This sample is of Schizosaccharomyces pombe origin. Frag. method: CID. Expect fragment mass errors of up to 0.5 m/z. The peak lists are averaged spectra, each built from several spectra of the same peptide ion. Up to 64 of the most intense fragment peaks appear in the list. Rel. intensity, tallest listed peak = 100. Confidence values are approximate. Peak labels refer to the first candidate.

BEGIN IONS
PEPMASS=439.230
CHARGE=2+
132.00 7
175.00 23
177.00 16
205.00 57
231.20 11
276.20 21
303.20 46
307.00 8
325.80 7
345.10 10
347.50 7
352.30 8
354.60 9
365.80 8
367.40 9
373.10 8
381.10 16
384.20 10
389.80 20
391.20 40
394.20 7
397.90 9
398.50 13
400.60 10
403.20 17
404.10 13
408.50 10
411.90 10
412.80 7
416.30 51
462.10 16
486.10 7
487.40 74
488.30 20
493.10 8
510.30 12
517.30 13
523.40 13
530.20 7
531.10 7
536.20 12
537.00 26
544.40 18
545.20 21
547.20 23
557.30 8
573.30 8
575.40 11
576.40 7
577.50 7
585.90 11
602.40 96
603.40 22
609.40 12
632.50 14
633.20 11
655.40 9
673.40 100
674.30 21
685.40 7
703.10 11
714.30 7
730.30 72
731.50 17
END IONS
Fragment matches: y6 673.40; y5 602.40; y4 487.40; y7 730.30; b2 205.00; y3 416.30; y2 303.20; b4 391.20; y5 M+1 603.40; b3 276.20; y6 M+1 674.30; y4 M+1 488.30; b6 575.40; y6-H2O 655.40; b6-H2O 557.30; y7(2+) 365.80; b4-H2O 373.10; b7-H2O 685.40
What it could be:
  FGADAIQR [0.99]
Organism: Schizosaccharomyces pombe